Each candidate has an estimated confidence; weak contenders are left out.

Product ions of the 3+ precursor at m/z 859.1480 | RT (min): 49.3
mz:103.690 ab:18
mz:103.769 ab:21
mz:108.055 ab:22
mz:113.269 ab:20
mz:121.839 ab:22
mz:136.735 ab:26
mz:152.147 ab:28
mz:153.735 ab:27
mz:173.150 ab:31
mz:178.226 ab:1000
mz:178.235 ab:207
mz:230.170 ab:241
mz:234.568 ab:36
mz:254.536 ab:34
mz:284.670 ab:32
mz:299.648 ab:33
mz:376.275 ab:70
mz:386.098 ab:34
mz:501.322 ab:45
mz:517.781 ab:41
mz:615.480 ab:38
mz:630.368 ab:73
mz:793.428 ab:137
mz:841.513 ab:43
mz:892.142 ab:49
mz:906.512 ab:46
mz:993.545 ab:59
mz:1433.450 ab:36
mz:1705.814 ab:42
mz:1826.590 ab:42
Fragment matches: y1 at 376.275; b3 at 501.322; b4 at 630.368; b5 at 793.428; b6 at 906.512; b7 at 993.545; tag ion at 230.170
Plausible peptides: {"(tmt)-LASEYLSPEEM(ox)VTFK(tmt)K(tmt)": "90%"}
Modified residues: a TMT 6/10/11-plex tag on the N-terminus, oxidation on M11, a TMT 6/10/11-plex tag on K15 and a TMT 6/10/11-plex tag on K16 | Chemical formula: C109[13C]12H194N21[15N]3O34S | Theoretical neutral mass: 2574.4224 Da | Bond coverage: 6 of 15 | Precursor neutral mass: 2574.422 Da | Residues the ladder does not order: L1-S3, P8-K15

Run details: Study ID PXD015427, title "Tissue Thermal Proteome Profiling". Species: Rattus norvegicus. The sample was digested using trypsin. The instrument in this experiment was Q Exactive; ions were fragmented by HCD.